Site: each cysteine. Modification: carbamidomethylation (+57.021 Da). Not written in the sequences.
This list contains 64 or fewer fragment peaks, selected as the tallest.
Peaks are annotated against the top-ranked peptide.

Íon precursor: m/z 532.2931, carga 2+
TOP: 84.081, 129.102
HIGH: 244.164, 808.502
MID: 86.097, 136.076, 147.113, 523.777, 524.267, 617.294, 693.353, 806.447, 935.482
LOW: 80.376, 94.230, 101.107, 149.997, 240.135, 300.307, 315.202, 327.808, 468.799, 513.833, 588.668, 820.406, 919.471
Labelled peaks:
- imm. K-NH3, 84.081
- imm. L/I, 86.097
- a1, 101.107
- y1-H2O, 129.102
- imm. Y, 136.076
- y1, 147.113
- b2-H2O, 240.135
- y2, 244.164
- y3, 315.202
- precursor-NH3++, 523.777
- y6, 693.353
- y7, 806.447
- b7, 820.406
- y8, 935.482
Sequences that fit:
1) KELSQYAPK [99%]
Mods: none
Molecular formula: C48H78N12O15
Calculated mass: 1062.5710 Da
Explained intensity: 72%
Bond coverage: 6 of 8
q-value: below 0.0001
Protein: Polyribonucleotide nucleotidyltransferase (pnp, A0ABM5LWP3)

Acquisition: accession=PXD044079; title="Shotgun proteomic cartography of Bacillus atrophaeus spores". Source species: Bacillus atrophaeus ATCC 9372. Spore proteins briefly migrated on SDS-PAGE, excised as a single band, trypsin digested, and analysed by LC-MS/MS on a Q Exactive HF. Recorded for this sample: strain: ATCC 9372; material: spores; extract: SDS-PAGE single band, trypsin digest. Peptides were generated by digestion with trypsin. Instrument of acquisition: Q Exactive HF.